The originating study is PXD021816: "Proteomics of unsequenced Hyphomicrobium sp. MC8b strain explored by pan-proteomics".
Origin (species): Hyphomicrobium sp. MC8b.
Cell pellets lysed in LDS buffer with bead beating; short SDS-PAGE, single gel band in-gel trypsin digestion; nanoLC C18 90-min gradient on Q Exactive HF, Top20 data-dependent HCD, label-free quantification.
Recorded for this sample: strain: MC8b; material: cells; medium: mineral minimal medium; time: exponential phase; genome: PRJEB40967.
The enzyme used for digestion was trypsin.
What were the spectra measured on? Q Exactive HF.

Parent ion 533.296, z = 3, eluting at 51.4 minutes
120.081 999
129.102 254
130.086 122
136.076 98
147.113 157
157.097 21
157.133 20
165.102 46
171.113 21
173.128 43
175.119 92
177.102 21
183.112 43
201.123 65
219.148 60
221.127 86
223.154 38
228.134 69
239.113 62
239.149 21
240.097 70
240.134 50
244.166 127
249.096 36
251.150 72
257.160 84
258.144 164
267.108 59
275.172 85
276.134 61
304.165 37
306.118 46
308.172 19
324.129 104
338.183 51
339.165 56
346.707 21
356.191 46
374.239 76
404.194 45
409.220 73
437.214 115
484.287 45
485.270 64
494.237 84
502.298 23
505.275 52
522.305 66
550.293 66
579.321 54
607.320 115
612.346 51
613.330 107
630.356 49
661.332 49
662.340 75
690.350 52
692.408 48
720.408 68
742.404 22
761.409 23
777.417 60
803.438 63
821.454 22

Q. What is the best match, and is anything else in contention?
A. LGEHLGLTFQQVQK (confident)

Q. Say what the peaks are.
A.
imm(F)	120.081
y1-H2O	129.102
y1-NH3	130.086
y1	147.113
b2	171.113
internal HL-CO	223.154
internal QV	228.134
internal EH-CO	239.113
internal EH-H2O	249.096
internal HL	251.150
y2-H2O	257.160
y2-NH3	258.144
internal EH	267.108
y2	275.172
internal FQ	276.134
b6++	304.165
internal GEH-H2O	306.118
internal HLG	308.172
internal GEH	324.129
internal QQV	356.191
y3	374.239
internal FQQ	404.194
a4	409.220
b4	437.214
y4-H2O	484.287
y4-NH3	485.270
y4	502.298
a5	522.305
b5	550.293
a6	579.321
b6	607.320
y5-NH3	613.330
y5	630.356
a7	692.408
b7	720.408
y6	777.417
b8-H2O	803.438
b8	821.454

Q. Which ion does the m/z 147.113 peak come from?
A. m/z 147.113 is identified as y1, representing the last residue (K), charge 1+.